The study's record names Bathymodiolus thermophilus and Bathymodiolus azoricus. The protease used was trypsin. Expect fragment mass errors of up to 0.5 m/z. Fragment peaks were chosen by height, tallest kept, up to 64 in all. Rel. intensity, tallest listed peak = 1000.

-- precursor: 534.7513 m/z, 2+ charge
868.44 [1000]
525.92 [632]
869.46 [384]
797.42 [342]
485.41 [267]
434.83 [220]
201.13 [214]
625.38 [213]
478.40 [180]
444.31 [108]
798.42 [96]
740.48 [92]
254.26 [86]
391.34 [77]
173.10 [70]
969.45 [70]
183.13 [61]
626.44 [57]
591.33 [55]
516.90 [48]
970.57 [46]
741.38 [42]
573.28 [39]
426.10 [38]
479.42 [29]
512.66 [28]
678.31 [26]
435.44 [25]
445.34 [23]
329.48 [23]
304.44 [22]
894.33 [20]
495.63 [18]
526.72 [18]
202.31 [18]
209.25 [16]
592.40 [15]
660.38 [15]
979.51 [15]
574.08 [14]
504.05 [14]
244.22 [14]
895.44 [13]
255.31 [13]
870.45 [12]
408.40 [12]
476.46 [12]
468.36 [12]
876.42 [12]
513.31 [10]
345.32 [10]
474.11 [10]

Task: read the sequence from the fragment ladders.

Precursor m/z = 534.7513, charge = 2+, neutral mass = 1067.488 Da.

From the C-terminus, the y series, with water plus one proton (19.018) as its origin:
y 391.34: +372.32 = maybe W + W
y 478.40: +87.06 = S
y 625.38: +146.98 = F
y 740.48: +115.10 = D
y 797.42: +56.94 = G
y 868.44: +71.02 = A
y 969.45: +101.01 = T
Between the last y ion and the whole peptide (MH+): 99.05 = V

The b ions, taken from the N-terminus, build up from a proton (1.007):
b2 201.13: +200.12 = a gap that may be A + E, or C + P, or L/I + S, or T + V (this step gives no order)
b 444.31: +243.18 = a gap that may be D + K/Q, or E + N, or G + W, or R + S (this step gives no order)
b 591.33: +147.02 = F
b 678.31: +86.98 = S
Step from the last b ion to MH+ less water: 372.17 = maybe W + W

Reading, N- to C-terminus: VTAGDFS<gap 372.32> (unresolved stretches are given as masses).

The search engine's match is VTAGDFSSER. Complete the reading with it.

The gap of 372.32 is SER, calculated 372.176.
Peptide mass: 1067.488 Da (calculated).

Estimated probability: 99%
Fragment annotation:
* 391.34 = y(3)
* 478.40 = y(4)
* 625.38 = y(5)
* 740.48 = y(6)
* 797.42 = y(7)
* 868.44 = y(8)
* 434.83 = y(8)^2+
* 969.45 = y(9)
* 485.41 = y(9)^2+
* 201.13 = b(2)
* 444.31 = b(5)
* 591.33 = b(6)
* 678.31 = b(7)
* 183.13 = b(2)-H2O
* 254.26 = b(3)-H2O
* 573.28 = b(6)-H2O
* 173.10 = a(2)
* 525.92 = prec-H2O^2+
* 445.34 = b(5) M+1
* 479.42 = y(4) M+1
* 574.08 = b(6)-H2O M+1
* 592.40 = b(6) M+1
* 626.44 = y(5) M+1
* 741.38 = y(6) M+1
* 798.42 = y(7) M+1
* 869.46 = y(8) M+1
* 970.57 = y(9) M+1